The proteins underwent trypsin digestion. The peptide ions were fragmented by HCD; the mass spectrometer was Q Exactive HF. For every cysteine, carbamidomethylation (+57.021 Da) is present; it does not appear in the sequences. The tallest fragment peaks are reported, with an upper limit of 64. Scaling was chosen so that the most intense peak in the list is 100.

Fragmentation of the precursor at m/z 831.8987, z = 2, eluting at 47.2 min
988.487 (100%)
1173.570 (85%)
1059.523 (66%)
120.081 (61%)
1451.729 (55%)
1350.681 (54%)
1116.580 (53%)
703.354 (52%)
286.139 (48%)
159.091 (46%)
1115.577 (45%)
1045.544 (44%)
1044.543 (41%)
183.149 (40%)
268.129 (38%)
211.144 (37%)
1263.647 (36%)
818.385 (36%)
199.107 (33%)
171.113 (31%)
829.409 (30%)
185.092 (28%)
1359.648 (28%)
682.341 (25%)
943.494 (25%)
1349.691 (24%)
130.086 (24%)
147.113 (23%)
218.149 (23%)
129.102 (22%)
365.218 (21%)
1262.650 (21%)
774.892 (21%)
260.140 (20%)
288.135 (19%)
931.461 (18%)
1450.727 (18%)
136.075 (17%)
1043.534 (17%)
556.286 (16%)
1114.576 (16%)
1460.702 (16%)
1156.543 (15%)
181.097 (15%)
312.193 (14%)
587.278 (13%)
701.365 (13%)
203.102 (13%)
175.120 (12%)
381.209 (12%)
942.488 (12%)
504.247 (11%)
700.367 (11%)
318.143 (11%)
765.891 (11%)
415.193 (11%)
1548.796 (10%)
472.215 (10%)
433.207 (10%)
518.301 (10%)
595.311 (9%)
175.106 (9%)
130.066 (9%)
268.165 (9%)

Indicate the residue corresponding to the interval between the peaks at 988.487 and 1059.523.
Spacing 71.036 -> alanine (A), residue mass 71.037.

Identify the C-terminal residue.
Arginine, R.

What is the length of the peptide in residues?
14 residues in total.

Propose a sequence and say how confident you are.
{"TTTWNAGLDFSFFR": "99%"}

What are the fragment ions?
y8 at 988.487, y10 at 1173.570, y9 at 1059.523, Imm-F at 120.081, y5 at 703.354, b3-H2O at 286.139, Imm-W at 159.091, y6 at 818.385, b2-H2O at 185.092, y11 at 1359.648, y7 at 931.461, y4 at 556.286, y12 at 1460.702, y10-NH3 at 1156.543, y10++ at 587.278, b2 at 203.102, y1 at 175.120, b4-H2O at 472.215, internal GLDF at 433.207, a2 at 175.106

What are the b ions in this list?
b2.

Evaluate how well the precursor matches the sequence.
Error in ppm: -0.6 (calculated m/z 831.8992).

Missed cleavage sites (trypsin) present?
No missed sites.

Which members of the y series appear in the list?
y1, y4, y5, y6, y7, y8, y9, y10, y11 and y12.